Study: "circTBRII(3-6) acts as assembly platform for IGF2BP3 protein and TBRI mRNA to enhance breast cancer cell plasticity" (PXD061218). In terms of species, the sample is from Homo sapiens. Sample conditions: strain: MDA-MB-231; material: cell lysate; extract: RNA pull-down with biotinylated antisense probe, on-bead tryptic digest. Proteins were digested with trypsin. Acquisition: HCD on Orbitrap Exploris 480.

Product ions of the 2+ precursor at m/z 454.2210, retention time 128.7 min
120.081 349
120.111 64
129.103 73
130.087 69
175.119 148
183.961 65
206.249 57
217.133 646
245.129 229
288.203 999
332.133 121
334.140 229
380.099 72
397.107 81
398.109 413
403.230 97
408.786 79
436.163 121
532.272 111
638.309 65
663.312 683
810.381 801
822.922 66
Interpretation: PFMEDLR (very strong)
Formula: C40H62N10O12S | Error: +0.6 ppm | Explained intensity: 72% | Bonds covered: 6 of 6 | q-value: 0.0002 | Protein match: X-ray repair cross-complementing protein 5 (XRCC5, P13010) | Position in protein: 425-431 | Species: Homo sapiens | Precursor neutral mass: 906.427 Da | Cleavage: one end was not made by the enzyme
Assignments:
y1: 175.119
y2: 288.203
y3: 403.230
y4: 532.272
y5: 663.312
y6: 810.381
b2: 245.129
a2: 217.133
imm(F): 120.081